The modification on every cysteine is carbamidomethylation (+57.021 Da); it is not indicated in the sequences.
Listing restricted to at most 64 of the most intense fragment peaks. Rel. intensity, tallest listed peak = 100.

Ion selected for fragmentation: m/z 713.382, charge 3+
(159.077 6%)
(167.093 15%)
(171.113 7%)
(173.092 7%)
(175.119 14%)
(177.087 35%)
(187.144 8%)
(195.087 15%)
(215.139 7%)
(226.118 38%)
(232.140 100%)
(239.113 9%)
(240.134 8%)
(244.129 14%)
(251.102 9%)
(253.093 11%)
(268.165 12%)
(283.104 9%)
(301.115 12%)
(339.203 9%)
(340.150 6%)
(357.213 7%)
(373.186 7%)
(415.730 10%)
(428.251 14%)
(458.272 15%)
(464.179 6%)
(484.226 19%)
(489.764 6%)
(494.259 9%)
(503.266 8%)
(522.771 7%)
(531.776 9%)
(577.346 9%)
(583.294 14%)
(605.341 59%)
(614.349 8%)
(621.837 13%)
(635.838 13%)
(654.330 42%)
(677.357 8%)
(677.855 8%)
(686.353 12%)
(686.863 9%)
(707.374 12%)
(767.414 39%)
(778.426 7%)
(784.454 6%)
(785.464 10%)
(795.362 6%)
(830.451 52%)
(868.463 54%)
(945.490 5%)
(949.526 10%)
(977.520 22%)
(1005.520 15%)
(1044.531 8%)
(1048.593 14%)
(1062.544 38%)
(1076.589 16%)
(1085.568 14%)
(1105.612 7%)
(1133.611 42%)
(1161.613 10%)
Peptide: RSTIFPQFVGHTIAVHDGR
ID confidence: 99%
Could also be: nothing close
Backbone bonds with an ion: 13 of 18
Protein match: Small ribosomal subunit protein uS19 (rpsS, C7GD01)
Neutral mass: 2137.124 Da
Marked peaks: 167.093 internal GH-CO, 171.113 internal AV, 175.119 y1, 187.144 internal TI-CO, 195.087 internal GH, 215.139 internal TI, 226.118 internal PQ, 232.140 y2, 239.113 internal HT, 253.093 internal HD, 373.186 internal FPQ, 415.730 b7 2+, 458.272 b4, 484.226 y4, 494.259 y9-H2O 2+, 503.266 y9 2+, 522.771 y10-H2O 2+, 531.776 y10 2+, 577.346 a5, 583.294 y5, 605.341 b5, 635.838 b11 2+, 654.330 y6, 677.357 b12-H2O 2+, 677.855 b12-NH3 2+, 707.374 prec-H2O 3+, 767.414 y7, 778.426 b14 2+, 830.451 b7, 868.463 y8, 945.490 b17-NH3 2+, 949.526 a8, 977.520 b8, 1005.520 y9, 1044.531 y10-H2O, 1048.593 a9, 1062.544 y10, 1076.589 b9, 1105.612 a10, 1133.611 b10, 1161.613 y11
Further peaks fit a co-eluting peptide: DKIASVAVEGNYSA/2 at m/z 712.36, with 177.087 y2, 244.129 b2, 340.150 y3, 357.213 b3, 428.251 b4, 614.349 b6, 784.454 b8

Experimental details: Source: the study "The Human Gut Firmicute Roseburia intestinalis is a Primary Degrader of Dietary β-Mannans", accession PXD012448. Biological source: Roseburia intestinalis L1-82. The study asks how the gut Firmicute Roseburia intestinalis degrades dietary β-mannans. Cultures grown on YCFA with glucose or acetylated galactoglucomannan (AcGGM) as sole carbon source were compared by label-free proteomics of gel-fractionated proteins. Peptides were generated by digestion with trypsin. Acquired on Q Exactive with HCD.